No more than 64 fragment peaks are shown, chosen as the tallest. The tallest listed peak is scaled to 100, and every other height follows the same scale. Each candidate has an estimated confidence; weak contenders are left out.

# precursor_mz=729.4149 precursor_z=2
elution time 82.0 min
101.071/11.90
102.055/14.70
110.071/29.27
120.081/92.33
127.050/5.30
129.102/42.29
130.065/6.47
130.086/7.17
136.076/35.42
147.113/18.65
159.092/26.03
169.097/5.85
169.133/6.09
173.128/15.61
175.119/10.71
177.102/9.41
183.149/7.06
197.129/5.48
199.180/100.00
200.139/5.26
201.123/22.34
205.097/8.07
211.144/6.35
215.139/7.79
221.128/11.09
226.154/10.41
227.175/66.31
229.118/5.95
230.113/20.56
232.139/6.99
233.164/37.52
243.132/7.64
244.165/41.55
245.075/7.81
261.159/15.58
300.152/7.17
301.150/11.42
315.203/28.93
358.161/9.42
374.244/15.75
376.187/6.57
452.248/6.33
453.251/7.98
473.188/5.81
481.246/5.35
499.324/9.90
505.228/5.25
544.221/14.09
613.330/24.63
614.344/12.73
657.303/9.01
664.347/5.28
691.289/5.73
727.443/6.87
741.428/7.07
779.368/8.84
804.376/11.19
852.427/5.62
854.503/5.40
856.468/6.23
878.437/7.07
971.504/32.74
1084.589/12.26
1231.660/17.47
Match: IIFIDEIDAIAPK (prob. 0.99)
Calculated monoisotopic mass: 1456.8177 Da
Error: -1.7 ppm
Intensity explained: 62%
Bond coverage: 7 of 12
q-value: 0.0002
Observed mass: 1456.815 Da
Marked peaks: 199.18 (a2); 120.08 (Imm-F); 227.18 (b2); 129.10 (y1-18); 244.17 (y2); 233.16 (internal-IF-28); 971.50 (y9); 315.20 (y3); 201.12 (internal-ID-28); 147.11 (y1); 1231.66 (y11); 374.24 (b3); 261.16 (internal-IF); 102.06 (Imm-E); 1084.59 (y10); 226.15 (y2-18); 499.32 (y5); 358.16 (internal-IDE); 245.08 (internal-DE); 215.14 (internal-EI-28); 243.13 (internal-EI); 130.09 (y1-17); 376.19 (internal-FID); 229.12 (internal-ID); 169.10 (internal-AP); 473.19 (internal-DEID); 505.23 (internal-FIDE)

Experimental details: The sample material stems from Drosophila melanogaster. Enzymatic digestion was performed using trypsin. MS instrument: Q Exactive | fragmentation: HCD.